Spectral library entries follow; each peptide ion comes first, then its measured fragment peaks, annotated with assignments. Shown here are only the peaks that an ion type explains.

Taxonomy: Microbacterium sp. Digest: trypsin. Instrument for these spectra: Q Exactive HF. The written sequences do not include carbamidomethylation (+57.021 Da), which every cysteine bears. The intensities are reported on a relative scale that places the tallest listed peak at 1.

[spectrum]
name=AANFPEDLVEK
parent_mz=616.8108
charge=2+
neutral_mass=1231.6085
829.429 : 1.000 [y7]
257.124 : 0.715 [b3]
234.124 : 0.449 [int(NF-CO)]
87.056 : 0.391 [N immonium]
143.081 : 0.381 [b2]
115.087 : 0.318 [a2]
376.196 : 0.238 [a4]
120.081 : 0.207 [F immonium]
342.127 : 0.179 [int(PED)]
976.501 : 0.169 [y8]
455.213 : 0.108 [int(PEDL)]
554.285 : 0.095 [int(PEDLV)]
359.170 : 0.085 [int(NFP)]
488.305 : 0.073 [y4]
404.193 : 0.073 [b4]
262.117 : 0.066 [int(NF)]
186.086 : 0.065 [int(AN)]
603.333 : 0.061 [y5]
258.145 : 0.058 [y2-H2O]
86.097 : 0.058 [L/I immonium]
Probability correct: 99%

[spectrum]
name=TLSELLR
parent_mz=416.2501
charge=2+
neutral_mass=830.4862
187.144 : 1.000 [a2]
617.362 : 0.474 [y5]
86.097 : 0.146 [L/I immonium]
215.138 : 0.098 [b2]
401.285 : 0.097 [y3]
175.119 : 0.085 [y1]
530.326 : 0.039 [y4]
74.060 : 0.037 [a1]
Probability correct: 99%

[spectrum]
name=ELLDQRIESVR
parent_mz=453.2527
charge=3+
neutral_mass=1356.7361
444.257 : 1.000 [y7++]
215.139 : 0.577 [a2]
501.768 : 0.501 [y8++]
175.119 : 0.408 [y1]
558.311 : 0.380 [y9++]
361.217 : 0.235 [y3]
490.262 : 0.225 [y4]
435.745 : 0.181 [y7-NH3++]
229.118 : 0.151 [int(LD)]
380.226 : 0.137 [y6++]
603.344 : 0.127 [y5]
243.135 : 0.115 [b2]
225.124 : 0.072 [b2-H2O]
102.056 : 0.051 [a1]
158.093 : 0.050 [y1-NH3]
435.253 : 0.043 [y7-H2O++]
112.088 : 0.038 [R-NH3 immonium]
Probability correct: 99%

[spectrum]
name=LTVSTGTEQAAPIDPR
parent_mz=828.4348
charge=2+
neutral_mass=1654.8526
272.171 : 1.000 [y2]
597.336 : 0.181 [y5]
668.375 : 0.081 [y6]
1154.593 : 0.074 [y11]
296.197 : 0.072 [b3-H2O]
1342.651 : 0.067 [y13]
197.128 : 0.058 [b2-H2O]
739.408 : 0.057 [y7]
175.119 : 0.054 [y1]
1255.629 : 0.051 [y12]
867.469 : 0.049 [y8]
215.139 : 0.045 [b2]
996.503 : 0.035 [y9]
187.144 : 0.021 [a2]
1441.732 : 0.021 [y14]
1097.555 : 0.016 [y10]
255.144 : 0.011 [y2-NH3]
Probability correct: 99%